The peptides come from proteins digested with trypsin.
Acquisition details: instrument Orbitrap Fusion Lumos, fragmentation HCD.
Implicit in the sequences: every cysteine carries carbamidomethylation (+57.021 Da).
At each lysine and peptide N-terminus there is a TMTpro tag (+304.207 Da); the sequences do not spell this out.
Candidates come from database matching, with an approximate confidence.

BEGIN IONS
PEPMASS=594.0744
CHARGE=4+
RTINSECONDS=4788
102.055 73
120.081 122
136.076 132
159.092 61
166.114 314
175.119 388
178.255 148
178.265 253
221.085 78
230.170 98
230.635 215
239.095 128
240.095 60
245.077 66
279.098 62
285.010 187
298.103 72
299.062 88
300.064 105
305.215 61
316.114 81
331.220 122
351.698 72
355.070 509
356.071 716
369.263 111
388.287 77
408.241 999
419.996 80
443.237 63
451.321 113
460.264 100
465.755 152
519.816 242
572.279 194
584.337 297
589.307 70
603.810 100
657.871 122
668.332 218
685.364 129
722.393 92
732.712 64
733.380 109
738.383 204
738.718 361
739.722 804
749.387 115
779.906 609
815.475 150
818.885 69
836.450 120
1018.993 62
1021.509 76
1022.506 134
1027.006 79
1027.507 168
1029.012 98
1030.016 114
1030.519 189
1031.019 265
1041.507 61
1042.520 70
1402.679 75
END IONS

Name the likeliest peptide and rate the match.
KWDEFEDLLEERR, probability 99%

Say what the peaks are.
m/z 175.119: y1
m/z 331.220: y2
m/z 166.114: y2++
m/z 460.264: y3
m/z 230.635: y3++
m/z 589.307: y4
m/z 351.698: y5++
m/z 815.475: y6
m/z 408.241: y6++
m/z 465.755: y7++
m/z 603.810: y9++
m/z 668.332: y10++
m/z 818.885: y12++
m/z 369.263: b1++
m/z 519.816: b3++
m/z 584.337: b4++
m/z 657.871: b5++
m/z 722.393: b6++
m/z 779.906: b7++
m/z 836.450: b8++
m/z 443.237: y3-NH3
m/z 572.279: y4-NH3
m/z 685.364: y5-NH3
m/z 1042.520: y8-NH3
m/z 245.077: int. DE
m/z 102.055: imm. E
m/z 120.081: imm. F
m/z 159.092: imm. W
m/z 305.215: intact tag

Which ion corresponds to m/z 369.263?
That peak, m/z 369.263, is b1++: the first residue (K), charge 2+.

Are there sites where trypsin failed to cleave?
It contains 2, located after K1 and R12.

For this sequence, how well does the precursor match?
Computed m/z 594.0728, giving +2.7 ppm error.

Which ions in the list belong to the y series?
y1, y2, y3, y4, y5, y6, y7, y9, y10 and y12.